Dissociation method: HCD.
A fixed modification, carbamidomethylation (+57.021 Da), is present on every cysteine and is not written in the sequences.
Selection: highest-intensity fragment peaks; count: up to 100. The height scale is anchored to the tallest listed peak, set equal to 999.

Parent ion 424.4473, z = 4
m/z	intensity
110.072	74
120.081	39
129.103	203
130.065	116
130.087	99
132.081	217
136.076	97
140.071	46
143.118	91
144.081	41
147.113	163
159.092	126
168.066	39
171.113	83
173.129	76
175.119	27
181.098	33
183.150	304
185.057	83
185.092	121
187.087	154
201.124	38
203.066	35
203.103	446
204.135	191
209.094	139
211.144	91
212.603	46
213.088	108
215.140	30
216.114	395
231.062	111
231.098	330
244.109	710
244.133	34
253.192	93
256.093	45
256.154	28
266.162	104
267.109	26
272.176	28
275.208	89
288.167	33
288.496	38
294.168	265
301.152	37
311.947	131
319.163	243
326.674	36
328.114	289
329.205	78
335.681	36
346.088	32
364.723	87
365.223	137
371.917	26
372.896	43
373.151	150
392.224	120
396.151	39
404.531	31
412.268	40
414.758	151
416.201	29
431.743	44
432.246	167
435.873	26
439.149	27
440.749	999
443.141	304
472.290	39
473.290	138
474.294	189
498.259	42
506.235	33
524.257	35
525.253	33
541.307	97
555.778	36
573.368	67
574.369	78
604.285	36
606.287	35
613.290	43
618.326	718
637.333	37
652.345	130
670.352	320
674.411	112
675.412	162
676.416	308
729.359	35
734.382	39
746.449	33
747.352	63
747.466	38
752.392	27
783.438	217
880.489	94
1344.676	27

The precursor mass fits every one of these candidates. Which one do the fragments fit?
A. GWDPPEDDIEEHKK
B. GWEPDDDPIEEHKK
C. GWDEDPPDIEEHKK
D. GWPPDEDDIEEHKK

The answer is B. How many b and y ions match? 9 for A, 16 for B, 10 for C and 9 for D.

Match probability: 99%
Fragment matches: 147.113 (y1), 275.208 (y2), 412.268 (y3), 541.307 (y4), 670.352 (y5), 335.681 (y5(2+)), 783.438 (y6), 392.224 (y6(2+)), 880.489 (y7), 440.749 (y7(2+)), 294.168 (y7(3+)), 498.259 (y8(2+)), 555.778 (y9(2+)), 613.290 (y10(2+)), 244.109 (b2), 373.151 (b3), 129.103 (y1-H2O), 130.087 (y1-NH3), 652.345 (y5-H2O), 326.674 (y5-H2O(2+)), 431.743 (y7-H2O(2+)), 604.285 (y10-H2O(2+)), 216.114 (a2), 328.114 (PDD internal), 346.088 (DDD internal), 396.151 (EEH internal), 443.141 (PDDD internal), 606.287 (PIEEH internal), 734.382 (PIEEHK internal), 110.072 (Imm-H), 159.092 (Imm-W)